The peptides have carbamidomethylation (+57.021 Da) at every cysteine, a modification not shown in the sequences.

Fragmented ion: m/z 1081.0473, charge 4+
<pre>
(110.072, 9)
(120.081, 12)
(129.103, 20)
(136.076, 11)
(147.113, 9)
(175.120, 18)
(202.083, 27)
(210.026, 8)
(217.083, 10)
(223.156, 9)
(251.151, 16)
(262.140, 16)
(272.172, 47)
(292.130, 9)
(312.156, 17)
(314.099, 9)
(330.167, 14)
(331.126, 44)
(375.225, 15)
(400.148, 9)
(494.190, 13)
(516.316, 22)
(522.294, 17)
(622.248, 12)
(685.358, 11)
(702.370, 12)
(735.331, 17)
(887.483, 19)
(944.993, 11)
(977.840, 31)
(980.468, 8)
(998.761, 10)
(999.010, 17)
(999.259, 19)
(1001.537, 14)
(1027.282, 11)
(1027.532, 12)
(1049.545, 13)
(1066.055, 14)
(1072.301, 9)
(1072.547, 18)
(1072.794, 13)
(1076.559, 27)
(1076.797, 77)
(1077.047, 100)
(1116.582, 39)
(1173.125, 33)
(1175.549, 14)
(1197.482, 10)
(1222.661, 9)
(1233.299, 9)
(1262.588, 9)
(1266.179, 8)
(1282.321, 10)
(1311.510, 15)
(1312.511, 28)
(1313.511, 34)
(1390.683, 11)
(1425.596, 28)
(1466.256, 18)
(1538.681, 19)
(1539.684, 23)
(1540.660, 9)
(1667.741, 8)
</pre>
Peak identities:
mz,ion
110.07,immonium H
120.08,immonium F
175.12,y1
202.08,int NS
217.08,b2
312.16,b3-H2O
330.17,b3
516.32,y4
702.37,y12++
887.48,y15++
944.99,y16++
977.84,y26+++
980.47,b18-NH3++
998.76,y35++++
999.01,y35++++ iso1
999.26,y35++++ iso2
1001.54,y17++
1049.55,y28+++
1066.06,y18++
1076.80,precursor-NH3++++
1077.05,precursor-NH3++++ iso1
1116.58,y19++
1173.13,y20++
1175.55,b10
1222.66,y21++
1233.30,y33+++
1262.59,b11
1266.18,y22++
1282.32,y34+++
1390.68,b12
1466.26,y26++
Matches:
#1 ESIFFNSHNVSKPESSSVLTELDKIEGVFERPSDEVIR, probability 0.90
Modifications: none
Protein's organism: Homo sapiens
Order not fixed by the main ion series: E1-S2, N6-V10, P13-S16, K24-E26, G27-D34, E35-I37

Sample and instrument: The sample comes from Homo sapiens. The sample: material: bladder tissue; method: LC-MS/MS, Q Exactive HF. Digestion: trypsin. Method used for fragmentation: HCD.